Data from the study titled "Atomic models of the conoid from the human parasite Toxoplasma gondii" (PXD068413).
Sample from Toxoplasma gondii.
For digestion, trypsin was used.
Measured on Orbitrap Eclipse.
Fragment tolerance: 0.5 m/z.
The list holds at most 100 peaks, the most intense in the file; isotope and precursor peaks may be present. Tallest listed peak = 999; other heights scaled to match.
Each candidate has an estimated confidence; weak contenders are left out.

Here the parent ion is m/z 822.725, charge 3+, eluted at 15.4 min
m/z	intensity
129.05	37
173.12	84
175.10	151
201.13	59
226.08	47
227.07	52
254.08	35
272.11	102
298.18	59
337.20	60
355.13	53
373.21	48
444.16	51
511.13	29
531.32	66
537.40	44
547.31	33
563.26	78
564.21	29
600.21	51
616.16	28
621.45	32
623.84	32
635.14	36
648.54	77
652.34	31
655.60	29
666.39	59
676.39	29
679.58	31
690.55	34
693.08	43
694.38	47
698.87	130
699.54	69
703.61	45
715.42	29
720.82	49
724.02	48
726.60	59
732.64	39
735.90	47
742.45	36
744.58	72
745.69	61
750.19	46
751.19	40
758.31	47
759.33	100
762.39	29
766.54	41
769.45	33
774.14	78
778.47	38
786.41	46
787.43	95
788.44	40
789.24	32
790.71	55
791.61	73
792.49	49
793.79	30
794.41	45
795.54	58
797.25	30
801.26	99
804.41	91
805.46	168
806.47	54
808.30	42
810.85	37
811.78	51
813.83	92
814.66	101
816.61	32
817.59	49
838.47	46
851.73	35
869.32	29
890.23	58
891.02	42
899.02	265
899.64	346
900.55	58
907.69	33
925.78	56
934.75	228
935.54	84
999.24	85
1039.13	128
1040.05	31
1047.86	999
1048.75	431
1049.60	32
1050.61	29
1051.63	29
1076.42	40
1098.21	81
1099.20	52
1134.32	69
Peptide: EAATPEAPGGQQAGEGKPSGDAERR (99%)
Formula: C99H160N34O40; Bond coverage: 8 of 24; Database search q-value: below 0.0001; Source protein: Uncharacterized protein (TGME49_219710, S8FZD4); Precursor neutral mass: 2465.153 Da; Order not fixed by the main ion series: E1-A2, P8-D21, A22-R24
Peaks accounted for: a2 173.12, y1 175.10, b2 201.13, b3 272.11, b4 373.21, y4 531.32, y21(3+) 698.87, y18(2+) 899.02, y19(2+) 934.75, y20(2+) 999.24, y21(2+) 1047.86, y22(2+) 1098.21